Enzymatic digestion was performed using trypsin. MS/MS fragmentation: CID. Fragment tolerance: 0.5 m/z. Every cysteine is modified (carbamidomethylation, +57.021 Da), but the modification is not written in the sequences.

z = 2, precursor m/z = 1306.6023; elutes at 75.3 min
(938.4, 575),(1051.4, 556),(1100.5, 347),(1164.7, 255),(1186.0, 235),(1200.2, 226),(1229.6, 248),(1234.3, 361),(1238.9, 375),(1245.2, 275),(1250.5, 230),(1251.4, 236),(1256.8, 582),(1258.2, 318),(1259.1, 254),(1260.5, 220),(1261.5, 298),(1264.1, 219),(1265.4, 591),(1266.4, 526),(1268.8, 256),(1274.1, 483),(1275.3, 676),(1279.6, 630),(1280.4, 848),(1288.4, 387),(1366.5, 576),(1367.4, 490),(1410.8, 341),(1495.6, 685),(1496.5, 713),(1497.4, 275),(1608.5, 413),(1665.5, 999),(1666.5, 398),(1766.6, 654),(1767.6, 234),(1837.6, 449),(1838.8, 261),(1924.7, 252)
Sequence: LECIATSATGLESDILCDSVEGGSK (0.99)
Formula: C106H178N28O44S2
Intensity explained: 53%
Precursor neutral mass: 2611.190 Da
Peaks accounted for:
938.4  y9
1051.4  y10
1164.7  y11
1186.0  y23²⁺
1250.5  y24²⁺
1261.5  y12-H2O
1279.6  y12
1366.5  y13
1367.4  y13 iso1
1495.6  y14
1496.5  y14 iso1
1608.5  y15
1665.5  y16
1666.5  y16 iso1
1766.6  y17
1767.6  y17 iso1
1837.6  y18
1838.8  y18 iso1
1924.7  y19